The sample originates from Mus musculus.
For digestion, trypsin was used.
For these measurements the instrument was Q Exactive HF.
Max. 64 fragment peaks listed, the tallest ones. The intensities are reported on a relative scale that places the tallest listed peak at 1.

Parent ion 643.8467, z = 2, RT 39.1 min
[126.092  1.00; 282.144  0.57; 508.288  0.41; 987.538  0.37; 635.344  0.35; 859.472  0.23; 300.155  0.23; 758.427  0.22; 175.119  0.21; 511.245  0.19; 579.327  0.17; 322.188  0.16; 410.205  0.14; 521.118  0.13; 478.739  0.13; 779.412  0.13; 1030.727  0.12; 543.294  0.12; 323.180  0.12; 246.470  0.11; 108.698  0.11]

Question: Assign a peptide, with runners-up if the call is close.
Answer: EK(ac)QTIHSVFR
Certainty: near certain, 98%

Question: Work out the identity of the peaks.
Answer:
imm(K(ac)-NH3)	126.092
b2-H2O	282.144
y4	508.288
y8	987.538
prec-NH3++	635.344
y7	859.472
b2	300.155
y6	758.427
y1	175.119
b4-H2O	511.245
y9++	579.327
y2	322.188
b3-H2O	410.205
b6	779.412
y5++	323.180